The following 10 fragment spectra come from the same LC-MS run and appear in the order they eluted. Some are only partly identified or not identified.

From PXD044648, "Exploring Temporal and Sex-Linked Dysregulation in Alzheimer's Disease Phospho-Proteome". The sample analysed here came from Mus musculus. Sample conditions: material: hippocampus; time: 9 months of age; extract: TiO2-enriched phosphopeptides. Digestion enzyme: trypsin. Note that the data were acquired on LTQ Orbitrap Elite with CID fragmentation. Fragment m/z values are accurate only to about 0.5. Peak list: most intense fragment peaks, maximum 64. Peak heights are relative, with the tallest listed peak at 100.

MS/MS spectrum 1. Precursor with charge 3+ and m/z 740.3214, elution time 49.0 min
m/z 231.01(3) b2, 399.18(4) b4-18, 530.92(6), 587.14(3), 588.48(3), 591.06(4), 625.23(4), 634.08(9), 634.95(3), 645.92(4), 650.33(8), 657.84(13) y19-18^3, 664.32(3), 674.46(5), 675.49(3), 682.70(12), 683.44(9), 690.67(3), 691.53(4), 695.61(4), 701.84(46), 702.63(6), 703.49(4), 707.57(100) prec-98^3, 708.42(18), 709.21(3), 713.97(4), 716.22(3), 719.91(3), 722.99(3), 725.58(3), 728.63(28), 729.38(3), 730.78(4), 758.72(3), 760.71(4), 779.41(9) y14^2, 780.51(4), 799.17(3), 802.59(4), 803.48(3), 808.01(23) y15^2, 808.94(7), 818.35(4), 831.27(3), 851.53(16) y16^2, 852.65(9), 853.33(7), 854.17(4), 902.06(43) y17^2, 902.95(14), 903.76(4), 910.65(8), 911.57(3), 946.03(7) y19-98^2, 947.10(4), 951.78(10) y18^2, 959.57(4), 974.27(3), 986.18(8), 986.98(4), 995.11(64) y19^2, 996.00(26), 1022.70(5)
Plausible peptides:
1. TESVTSGPLS[Phospho]PEGSPSKS[Phospho]PSK: 0.40
2. TESVTSGPLSPEGS[Phospho]PSKS[Phospho]PSK: 0.15
3. TESVTSGPLS[Phospho]PEGS[Phospho]PSKSPSK: 0.10
4. TESVTSGPLS[Phospho]PEGSPSKSPS[Phospho]K: 0.10
The peaks do not settle the modification site.
Measured neutral mass: 2217.942 Da

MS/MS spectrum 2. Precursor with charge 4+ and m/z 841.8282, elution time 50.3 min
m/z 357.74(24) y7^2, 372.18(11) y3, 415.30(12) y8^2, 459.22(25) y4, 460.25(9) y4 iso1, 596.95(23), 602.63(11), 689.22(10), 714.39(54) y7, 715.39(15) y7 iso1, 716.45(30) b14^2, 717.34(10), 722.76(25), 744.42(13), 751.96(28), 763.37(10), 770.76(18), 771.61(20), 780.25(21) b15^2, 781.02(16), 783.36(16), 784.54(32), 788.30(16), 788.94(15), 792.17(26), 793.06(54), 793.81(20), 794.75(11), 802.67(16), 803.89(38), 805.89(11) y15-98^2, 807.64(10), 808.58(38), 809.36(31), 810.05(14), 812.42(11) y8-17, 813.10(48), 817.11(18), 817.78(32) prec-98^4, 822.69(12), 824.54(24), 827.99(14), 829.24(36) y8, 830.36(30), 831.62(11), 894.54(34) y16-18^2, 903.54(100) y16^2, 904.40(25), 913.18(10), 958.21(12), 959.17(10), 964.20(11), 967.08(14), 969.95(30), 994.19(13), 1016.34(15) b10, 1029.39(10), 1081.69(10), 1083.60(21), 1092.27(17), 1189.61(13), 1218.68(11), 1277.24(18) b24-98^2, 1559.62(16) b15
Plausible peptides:
1. ELVGDTGSQEGDNEQPS[Phospho]GS[Phospho]ETEEDPSASPQK: 0.45
2. ELVGDTGSQEGDNEQPS[Phospho]GSET[Phospho]EEDPSASPQK: 0.25
3. ELVGDTGSQEGDNEQPSGS[Phospho]ET[Phospho]EEDPSASPQK: 0.15
The peaks do not settle the modification site.
Measured neutral mass: 3363.284 Da

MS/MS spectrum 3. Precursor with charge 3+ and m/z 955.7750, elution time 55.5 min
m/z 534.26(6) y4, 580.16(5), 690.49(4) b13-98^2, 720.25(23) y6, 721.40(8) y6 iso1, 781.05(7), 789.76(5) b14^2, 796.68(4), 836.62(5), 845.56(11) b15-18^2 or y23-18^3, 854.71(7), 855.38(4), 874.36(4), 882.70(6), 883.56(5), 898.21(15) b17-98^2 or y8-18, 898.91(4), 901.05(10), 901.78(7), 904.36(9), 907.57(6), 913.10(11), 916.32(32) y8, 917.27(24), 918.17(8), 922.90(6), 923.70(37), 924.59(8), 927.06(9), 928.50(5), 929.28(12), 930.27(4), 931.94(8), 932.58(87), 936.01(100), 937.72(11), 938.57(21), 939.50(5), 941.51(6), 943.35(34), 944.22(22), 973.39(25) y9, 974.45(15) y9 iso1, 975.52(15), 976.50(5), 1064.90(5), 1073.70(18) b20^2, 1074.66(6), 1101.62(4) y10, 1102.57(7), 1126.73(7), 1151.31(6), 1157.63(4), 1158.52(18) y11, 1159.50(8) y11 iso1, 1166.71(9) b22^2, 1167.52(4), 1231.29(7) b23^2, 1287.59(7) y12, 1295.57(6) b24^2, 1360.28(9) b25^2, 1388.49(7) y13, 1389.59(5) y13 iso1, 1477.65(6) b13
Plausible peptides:
1. LTVENS[Phospho]PKQETGITEGQGPVGEEEEK: 0.70
2. LT[Phospho]VENSPKQETGITEGQGPVGEEEEK: 0.10
3. LTVENSPKQET[Phospho]GITEGQGPVGEEEEK: 0.10
The peaks do not settle the modification site.
Measured neutral mass: 2864.303 Da

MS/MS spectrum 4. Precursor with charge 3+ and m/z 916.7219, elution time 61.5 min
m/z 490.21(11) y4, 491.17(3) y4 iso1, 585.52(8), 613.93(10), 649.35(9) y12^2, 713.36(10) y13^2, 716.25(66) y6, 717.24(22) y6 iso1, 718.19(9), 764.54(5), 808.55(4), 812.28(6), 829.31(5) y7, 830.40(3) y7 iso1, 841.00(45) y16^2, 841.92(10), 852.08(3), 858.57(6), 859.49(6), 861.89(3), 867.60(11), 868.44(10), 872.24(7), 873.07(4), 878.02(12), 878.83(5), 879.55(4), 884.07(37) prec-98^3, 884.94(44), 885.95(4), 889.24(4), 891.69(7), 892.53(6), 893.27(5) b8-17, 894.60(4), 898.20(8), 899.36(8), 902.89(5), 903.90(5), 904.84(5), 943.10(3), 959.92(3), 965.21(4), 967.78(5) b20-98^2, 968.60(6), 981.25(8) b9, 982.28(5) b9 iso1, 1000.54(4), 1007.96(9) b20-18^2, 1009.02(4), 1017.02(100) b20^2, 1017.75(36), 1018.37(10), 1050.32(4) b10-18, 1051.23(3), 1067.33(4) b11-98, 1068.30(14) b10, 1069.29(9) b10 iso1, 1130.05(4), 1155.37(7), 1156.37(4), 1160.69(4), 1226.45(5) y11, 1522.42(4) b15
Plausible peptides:
1. DGEQS[Phospho]PSEASPSAQAGPENIPEPMSR: 0.85
Matched intensity: 55%
Measured neutral mass: 2747.144 Da

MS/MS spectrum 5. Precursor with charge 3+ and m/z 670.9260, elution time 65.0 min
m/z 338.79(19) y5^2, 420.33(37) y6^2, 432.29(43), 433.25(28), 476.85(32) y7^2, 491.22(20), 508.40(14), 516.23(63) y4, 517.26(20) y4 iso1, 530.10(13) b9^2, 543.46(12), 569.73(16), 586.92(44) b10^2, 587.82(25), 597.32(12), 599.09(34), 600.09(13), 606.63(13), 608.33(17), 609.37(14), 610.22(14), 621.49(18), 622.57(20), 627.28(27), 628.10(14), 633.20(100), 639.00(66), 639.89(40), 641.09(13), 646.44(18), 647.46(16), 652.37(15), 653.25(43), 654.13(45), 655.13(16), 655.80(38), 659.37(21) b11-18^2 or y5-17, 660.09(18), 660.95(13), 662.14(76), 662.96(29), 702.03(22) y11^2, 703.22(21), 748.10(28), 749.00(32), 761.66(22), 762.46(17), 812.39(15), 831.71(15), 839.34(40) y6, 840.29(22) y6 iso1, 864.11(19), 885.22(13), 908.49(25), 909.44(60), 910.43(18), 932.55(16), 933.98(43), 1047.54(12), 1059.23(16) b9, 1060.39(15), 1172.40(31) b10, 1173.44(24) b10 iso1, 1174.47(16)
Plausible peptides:
1. GDIYC[Carbamidomethyl]S[Phospho]DPALYC[Carbamidomethyl]PDER: 0.85
Matched intensity: 24%
Measured neutral mass: 2009.756 Da

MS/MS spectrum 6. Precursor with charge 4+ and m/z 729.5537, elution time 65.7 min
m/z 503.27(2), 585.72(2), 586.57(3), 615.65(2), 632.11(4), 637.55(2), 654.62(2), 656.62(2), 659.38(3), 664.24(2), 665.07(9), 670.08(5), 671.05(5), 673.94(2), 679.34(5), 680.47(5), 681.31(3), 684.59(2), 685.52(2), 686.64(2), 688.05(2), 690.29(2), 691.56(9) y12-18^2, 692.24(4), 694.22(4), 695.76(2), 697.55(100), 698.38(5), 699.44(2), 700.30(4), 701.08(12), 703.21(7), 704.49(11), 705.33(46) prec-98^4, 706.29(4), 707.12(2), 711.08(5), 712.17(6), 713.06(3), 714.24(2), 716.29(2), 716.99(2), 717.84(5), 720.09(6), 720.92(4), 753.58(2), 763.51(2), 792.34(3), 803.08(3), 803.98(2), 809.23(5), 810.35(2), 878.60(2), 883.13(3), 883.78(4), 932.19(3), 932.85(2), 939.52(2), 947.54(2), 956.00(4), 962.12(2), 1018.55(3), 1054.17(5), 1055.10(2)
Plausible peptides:
1. TEGDS[Phospho]PAAALS[Phospho]PQMHQEPVQQDFSGK: 0.70
2. T[Phospho]EGDSPAAALS[Phospho]PQMHQEPVQQDFSGK: 0.20
The peaks do not settle the modification site.
Measured neutral mass: 2914.186 Da

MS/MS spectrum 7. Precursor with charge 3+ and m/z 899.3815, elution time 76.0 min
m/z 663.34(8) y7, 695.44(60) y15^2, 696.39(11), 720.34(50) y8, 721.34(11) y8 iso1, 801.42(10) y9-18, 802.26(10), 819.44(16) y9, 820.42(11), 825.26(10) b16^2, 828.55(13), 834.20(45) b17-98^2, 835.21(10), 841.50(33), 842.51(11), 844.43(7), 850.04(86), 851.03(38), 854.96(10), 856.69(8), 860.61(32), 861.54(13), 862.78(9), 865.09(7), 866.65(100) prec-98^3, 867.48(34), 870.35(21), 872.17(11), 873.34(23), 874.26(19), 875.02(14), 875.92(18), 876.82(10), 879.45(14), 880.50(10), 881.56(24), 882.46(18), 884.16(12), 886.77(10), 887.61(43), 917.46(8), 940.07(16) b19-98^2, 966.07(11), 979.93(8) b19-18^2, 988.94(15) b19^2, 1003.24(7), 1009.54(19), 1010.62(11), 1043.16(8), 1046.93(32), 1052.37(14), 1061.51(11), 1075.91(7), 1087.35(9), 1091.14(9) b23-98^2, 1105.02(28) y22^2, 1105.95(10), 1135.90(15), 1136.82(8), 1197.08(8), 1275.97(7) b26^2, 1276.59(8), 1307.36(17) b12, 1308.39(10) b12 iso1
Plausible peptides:
1. SDDGLSTAS[Phospho]S[Phospho]PEPGTSDLVGSASSALK: 0.35
2. SDDGLST[Phospho]ASS[Phospho]PEPGTSDLVGSASSALK: 0.15
3. SDDGLS[Phospho]TASS[Phospho]PEPGTSDLVGSASSALK: 0.15
4. S[Phospho]DDGLSTASS[Phospho]PEPGTSDLVGSASSALK: 0.10
The peaks do not settle the modification site.
Measured neutral mass: 2695.123 Da

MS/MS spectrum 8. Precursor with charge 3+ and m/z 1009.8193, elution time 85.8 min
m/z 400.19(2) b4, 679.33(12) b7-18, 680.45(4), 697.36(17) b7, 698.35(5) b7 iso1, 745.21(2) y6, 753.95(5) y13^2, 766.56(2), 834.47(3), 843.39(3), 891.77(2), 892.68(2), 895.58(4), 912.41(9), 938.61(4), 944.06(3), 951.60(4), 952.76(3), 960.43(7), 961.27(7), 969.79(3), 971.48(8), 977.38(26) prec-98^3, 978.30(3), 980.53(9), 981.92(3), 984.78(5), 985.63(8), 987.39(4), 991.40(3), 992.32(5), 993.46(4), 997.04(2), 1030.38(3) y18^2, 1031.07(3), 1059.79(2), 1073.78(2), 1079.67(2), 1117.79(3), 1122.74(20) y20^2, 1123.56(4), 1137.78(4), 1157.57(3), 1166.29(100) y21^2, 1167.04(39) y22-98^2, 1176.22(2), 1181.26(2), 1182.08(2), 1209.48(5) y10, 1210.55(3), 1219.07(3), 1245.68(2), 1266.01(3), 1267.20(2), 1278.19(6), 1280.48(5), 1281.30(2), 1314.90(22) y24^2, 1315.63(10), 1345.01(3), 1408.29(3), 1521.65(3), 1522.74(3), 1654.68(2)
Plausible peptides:
1. GTQLPTVSPSPPVM[Oxidation]IPTVPHTEYIEGS[Phospho]P: 0.90
2. GTQLPTVSPSPPVM[Oxidation]IPTVPHTEY[Phospho]IEGSP: 0.05
The peaks do not settle the modification site.
Matched intensity: 57%
Measured neutral mass: 3026.436 Da

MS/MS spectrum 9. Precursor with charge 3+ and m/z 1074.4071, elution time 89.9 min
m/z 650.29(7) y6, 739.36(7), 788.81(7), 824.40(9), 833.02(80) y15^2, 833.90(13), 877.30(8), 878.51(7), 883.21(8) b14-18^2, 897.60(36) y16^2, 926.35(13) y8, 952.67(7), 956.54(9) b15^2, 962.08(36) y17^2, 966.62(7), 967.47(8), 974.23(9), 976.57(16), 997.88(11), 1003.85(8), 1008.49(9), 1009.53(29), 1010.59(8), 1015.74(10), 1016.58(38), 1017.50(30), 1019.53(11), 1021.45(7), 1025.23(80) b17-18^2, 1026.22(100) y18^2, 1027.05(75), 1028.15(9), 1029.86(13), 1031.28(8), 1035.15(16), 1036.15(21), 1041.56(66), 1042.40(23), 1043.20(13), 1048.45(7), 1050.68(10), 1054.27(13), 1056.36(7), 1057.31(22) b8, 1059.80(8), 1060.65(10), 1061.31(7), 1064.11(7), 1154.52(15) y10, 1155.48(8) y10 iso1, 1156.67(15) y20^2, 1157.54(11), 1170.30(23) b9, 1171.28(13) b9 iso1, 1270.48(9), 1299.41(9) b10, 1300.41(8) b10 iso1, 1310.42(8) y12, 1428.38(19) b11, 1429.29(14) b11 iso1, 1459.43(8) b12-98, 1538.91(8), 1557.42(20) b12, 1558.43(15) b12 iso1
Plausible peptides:
1. TS[Phospho]ESS[Phospho]EEFLEEEPEQGVIDFEDESGDK: 0.25
2. TSES[Phospho]S[Phospho]EEFLEEEPEQGVIDFEDESGDK: 0.25
3. TS[Phospho]ES[Phospho]SEEFLEEEPEQGVIDFEDESGDK: 0.25
4. T[Phospho]SESS[Phospho]EEFLEEEPEQGVIDFEDESGDK: 0.05
The peaks do not settle the modification site.
Measured neutral mass: 3220.199 Da

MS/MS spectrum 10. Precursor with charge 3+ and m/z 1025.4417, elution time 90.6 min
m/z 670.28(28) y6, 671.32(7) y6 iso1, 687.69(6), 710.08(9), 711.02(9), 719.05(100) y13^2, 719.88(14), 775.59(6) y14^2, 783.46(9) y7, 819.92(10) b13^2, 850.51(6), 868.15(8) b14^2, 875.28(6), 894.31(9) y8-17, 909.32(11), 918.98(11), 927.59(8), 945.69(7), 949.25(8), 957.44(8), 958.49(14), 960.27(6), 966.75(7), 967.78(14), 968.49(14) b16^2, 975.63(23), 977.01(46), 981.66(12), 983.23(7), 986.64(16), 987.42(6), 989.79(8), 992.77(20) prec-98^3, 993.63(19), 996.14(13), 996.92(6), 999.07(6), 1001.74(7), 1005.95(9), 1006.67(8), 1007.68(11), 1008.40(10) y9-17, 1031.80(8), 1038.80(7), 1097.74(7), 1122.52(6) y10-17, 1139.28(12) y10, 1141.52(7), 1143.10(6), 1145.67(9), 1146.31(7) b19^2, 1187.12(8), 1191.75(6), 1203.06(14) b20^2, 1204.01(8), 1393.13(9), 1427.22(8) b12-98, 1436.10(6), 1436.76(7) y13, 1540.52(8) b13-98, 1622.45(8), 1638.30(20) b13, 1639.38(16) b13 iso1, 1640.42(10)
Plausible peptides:
1. C[Carbamidomethyl]YDS[Phospho]PPSS[Phospho]PEMNIPSLNNQLPVDAIR: 0.35
2. C[Carbamidomethyl]YDS[Phospho]PPS[Phospho]SPEMNIPSLNNQLPVDAIR: 0.10
3. C[Carbamidomethyl]YDSPPS[Phospho]S[Phospho]PEMNIPSLNNQLPVDAIR: 0.05
The peaks do not settle the modification site.
Measured neutral mass: 3073.303 Da